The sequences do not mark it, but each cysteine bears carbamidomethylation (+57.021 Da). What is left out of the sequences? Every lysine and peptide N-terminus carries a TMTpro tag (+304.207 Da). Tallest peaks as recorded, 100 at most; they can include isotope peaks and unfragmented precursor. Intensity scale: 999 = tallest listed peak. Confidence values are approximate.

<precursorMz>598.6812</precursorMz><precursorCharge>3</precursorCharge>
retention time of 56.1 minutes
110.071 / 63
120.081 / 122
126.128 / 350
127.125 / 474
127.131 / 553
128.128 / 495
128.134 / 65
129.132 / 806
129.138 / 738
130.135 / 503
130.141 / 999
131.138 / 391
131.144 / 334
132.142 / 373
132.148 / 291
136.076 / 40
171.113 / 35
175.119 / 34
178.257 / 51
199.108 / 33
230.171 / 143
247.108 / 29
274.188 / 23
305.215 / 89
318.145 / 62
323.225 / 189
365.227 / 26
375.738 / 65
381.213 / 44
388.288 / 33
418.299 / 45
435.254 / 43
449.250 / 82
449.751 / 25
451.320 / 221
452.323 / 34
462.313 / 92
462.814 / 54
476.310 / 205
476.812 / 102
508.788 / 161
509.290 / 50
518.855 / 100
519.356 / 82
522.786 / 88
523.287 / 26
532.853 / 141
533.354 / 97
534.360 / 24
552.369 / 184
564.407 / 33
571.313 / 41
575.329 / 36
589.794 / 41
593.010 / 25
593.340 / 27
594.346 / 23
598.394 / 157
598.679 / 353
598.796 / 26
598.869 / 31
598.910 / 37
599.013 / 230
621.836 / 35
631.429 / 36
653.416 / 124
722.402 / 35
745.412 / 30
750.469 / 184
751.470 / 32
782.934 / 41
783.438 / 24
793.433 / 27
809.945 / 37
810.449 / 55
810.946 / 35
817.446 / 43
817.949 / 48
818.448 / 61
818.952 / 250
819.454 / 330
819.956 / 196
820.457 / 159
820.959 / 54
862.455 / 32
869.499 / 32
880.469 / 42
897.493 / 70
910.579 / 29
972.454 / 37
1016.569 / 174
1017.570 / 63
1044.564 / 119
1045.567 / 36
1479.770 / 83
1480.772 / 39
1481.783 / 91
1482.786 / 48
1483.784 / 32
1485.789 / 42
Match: RMFASFPTTK (very high)
Theoretical neutral mass: 1793.0155 Da
Share of listed intensity explained: 66%
Bond coverage: 5 of 9
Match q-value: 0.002
Observed mass: 1793.022 Da
Peptide ends: one end was not made by the enzyme
Peak labels: 120.081: immonium F; 126.128: reporter; 127.125: reporter; 127.131: reporter; 128.128: reporter; 128.134: reporter; 129.132: reporter; 129.138: reporter; 130.135: reporter; 130.141: reporter; 131.138: reporter; 131.144: reporter; 132.142: reporter; 132.148: reporter; 305.215: tag ion; 375.738: y4²⁺; 449.250: b5²⁺; 449.751: b5²⁺+i; 451.320: y1; 452.323: y1+i; 522.786: b6²⁺; 523.287: b6²⁺+i; 534.360: y2-H2O; 552.369: y2; 571.313: b7²⁺; 575.329: b2-NH3; 598.679: precursor³⁺; 621.836: b8²⁺; 653.416: y3; 722.402: b3-NH3; 750.469: y4; 751.470: y4+i; 793.433: b4-NH3; 869.499: a5; 880.469: b5-NH3; 897.493: b5; 1016.569: a6; 1017.570: a6+i; 1044.564: b6; 1045.567: b6+i

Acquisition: The sample derives from Mus musculus. Peptides were generated by digestion with trypsin. Note that the data were acquired on Orbitrap Fusion Lumos with HCD fragmentation.